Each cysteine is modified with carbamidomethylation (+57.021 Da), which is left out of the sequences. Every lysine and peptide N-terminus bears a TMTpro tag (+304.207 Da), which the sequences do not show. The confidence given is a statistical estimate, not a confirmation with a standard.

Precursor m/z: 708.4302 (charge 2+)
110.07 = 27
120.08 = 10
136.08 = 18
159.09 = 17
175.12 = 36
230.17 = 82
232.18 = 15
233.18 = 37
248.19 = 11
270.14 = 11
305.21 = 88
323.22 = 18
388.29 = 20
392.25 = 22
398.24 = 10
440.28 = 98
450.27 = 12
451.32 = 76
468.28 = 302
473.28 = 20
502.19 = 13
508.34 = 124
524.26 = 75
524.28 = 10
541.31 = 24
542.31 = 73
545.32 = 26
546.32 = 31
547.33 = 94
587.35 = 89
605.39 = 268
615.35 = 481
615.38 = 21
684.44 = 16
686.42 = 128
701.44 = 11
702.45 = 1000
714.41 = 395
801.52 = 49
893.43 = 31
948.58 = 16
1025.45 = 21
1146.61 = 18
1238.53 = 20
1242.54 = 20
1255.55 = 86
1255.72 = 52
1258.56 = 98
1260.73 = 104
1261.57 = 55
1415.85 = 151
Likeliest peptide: YFVPPGK 0.99
PTMs: only the fixed ones | Formula: C57[13C]14H108N10[15N]4O15 | Theoretical neutral mass: 1414.8470 Da | Bonds covered: 6 of 6 | Species: Python bivittatus | Neutral mass: 1414.846 Da | Order taken from the database: none
Interpreted peaks: [(451.32, "y1"), (508.34, "y2"), (605.39, "y3"), (702.45, "y4"), (801.52, "y5"), (948.58, "y6"), (468.28, "b1"), (615.35, "b2"), (714.41, "b3"), (684.44, "y4-H2O"), (440.28, "a1"), (587.35, "a2"), (686.42, "a3"), (1415.85, "p"), (120.08, "imm. F"), (136.08, "imm. Y"), (305.21, "tag ion")]

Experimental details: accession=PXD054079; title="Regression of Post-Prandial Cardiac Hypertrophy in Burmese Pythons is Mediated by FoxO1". organism=Python bivittatus. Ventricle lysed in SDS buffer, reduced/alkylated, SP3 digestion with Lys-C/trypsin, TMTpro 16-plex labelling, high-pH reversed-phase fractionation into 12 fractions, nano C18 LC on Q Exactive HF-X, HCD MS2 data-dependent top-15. Sample details: material: heart ventricle tissue; mixed: pooled feeding timepoints (TMT multiplex). The digest was prepared with trypsin. The measurements were made on Q Exactive HF-X. Where isotope peaks gave a fragment's charge, it was converted to its singly charged m/z.